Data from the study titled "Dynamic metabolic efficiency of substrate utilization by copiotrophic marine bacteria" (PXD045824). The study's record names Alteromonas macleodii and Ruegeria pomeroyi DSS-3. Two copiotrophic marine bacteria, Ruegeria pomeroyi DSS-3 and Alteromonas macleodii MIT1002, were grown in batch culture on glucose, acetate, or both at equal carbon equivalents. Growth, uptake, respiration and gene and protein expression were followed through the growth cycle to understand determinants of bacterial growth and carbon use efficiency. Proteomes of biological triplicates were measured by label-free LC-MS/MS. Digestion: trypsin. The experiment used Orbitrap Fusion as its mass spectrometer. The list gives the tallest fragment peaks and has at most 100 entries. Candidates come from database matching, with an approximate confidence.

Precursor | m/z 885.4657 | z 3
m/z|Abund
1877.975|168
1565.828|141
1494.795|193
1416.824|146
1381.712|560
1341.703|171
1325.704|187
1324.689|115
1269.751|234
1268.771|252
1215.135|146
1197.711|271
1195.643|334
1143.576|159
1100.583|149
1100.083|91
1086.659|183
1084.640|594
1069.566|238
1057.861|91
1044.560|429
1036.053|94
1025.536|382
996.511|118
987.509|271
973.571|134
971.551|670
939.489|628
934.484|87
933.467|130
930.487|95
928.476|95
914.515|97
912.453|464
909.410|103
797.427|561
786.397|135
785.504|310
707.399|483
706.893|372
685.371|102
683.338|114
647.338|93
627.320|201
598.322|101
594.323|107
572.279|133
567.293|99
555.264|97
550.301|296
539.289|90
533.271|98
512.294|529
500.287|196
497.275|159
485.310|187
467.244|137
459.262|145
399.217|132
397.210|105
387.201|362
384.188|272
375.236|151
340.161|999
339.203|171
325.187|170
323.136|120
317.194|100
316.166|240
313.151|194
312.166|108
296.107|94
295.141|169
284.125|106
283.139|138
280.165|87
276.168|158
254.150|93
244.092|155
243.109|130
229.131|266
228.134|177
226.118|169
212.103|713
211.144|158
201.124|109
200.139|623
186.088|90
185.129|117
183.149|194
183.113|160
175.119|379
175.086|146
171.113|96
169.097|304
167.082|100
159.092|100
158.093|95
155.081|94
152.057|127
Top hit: NLPNQPLPSQAIGEGLLDGLDHVTR
Estimated confidence: 0.99
PTMs: none
Elemental formula: C115H188N34O38
Calculated monoisotopic mass: 2653.3824 Da
Mass error: -2.7 ppm
Explained intensity: 48%
Cleavages seen: 17 of 24
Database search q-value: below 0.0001
Protein match: Glycosyl transferase family 28 C-terminal domain-containing protein (SPO0555, Q5LVY9)
Taxon: Ruegeria pomeroyi
Neutral mass: 2653.375 Da
Fragment assignments:
158.09,y1-NH3
175.12,y1
200.14,a2
228.13,b2
244.09,internal-GEG
276.17,y2
295.14,internal-PSQ-H2O
313.15,internal-PSQ
325.19,b3
339.20,internal-QPL
340.16,internal-PNQ
375.24,y3
384.19,internal-PSQA
399.22,y7^2+
497.28,internal-PSQAI
512.29,y4
550.30,internal-PNQPL
567.29,b5
594.32,internal-PLPSQA
598.32,y11^2+
627.32,y5
797.43,y7
912.45,y8
930.49,y18-H2O^2+
939.49,y18^2+
987.51,y19-NH3^2+
1025.54,y9
1036.05,y20-NH3^2+
1044.56,y20^2+
1100.08,y21-NH3^2+
1100.58,y21-NH3^2+ M+1
1143.58,b11-NH3
1195.64,y11
1324.69,y12
1325.70,y12 M+1
1381.71,y13
1494.80,y14
1565.83,y15
1877.98,y18